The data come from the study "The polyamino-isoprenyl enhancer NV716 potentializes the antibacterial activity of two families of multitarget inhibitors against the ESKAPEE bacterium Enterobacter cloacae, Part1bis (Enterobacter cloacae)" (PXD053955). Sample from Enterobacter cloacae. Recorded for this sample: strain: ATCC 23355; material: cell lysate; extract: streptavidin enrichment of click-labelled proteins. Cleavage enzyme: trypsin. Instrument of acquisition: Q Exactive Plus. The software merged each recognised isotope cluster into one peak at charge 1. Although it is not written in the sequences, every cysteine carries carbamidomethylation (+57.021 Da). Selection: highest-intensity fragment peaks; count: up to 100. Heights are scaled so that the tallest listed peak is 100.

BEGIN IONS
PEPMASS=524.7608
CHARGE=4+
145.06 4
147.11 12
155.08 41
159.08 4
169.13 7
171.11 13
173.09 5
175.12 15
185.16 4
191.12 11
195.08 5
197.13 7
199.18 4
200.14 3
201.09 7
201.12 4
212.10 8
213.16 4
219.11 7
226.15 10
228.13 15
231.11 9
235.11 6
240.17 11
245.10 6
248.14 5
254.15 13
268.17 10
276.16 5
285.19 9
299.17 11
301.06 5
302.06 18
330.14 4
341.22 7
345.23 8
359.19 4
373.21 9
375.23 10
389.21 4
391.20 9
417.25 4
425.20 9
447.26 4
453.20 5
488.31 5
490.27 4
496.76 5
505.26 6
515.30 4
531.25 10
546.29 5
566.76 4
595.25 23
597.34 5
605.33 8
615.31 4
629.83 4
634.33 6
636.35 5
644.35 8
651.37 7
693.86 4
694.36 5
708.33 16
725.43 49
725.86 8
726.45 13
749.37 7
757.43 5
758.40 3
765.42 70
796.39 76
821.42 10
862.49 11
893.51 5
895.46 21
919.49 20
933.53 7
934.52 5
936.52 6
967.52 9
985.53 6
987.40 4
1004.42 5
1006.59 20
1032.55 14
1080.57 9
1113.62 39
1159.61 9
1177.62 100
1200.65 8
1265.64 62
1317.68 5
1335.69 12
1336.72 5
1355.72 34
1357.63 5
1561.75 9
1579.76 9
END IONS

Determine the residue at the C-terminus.
K = lysine.

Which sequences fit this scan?
GLQFAEDASPM(ox)AHPIRPDK
Estimated confidence: 0.99

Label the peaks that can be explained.
y1+ 147.11
b2+ 171.11
b3+ 299.17
y3+ 359.19
internal-PM(ox)AH 453.20
y4+ 515.30
y13-CH4SO++ 693.86
y13-CH4SO++ isotope 694.36
y6+ 725.43
y13++ 725.86
y7+ 862.49
y8+ 933.53
y9+ 1080.57
y10-CH4SO+ 1113.62
y10-H2O+ 1159.61
y10+ 1177.62
y11-CH4SO+ 1200.65
y12-H2O+ 1317.68
y12+ 1335.69
y14-H2O+ 1561.75
y14+ 1579.76

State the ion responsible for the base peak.
m/z 1177.62: y10+, the last 10 residues (PMAHPIRPDK), charge 1+.

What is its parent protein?
Aminopeptidase N (pepN, A0AAW6S4K1), residues 350 to 368 (other genes whose proteins hold it: 7).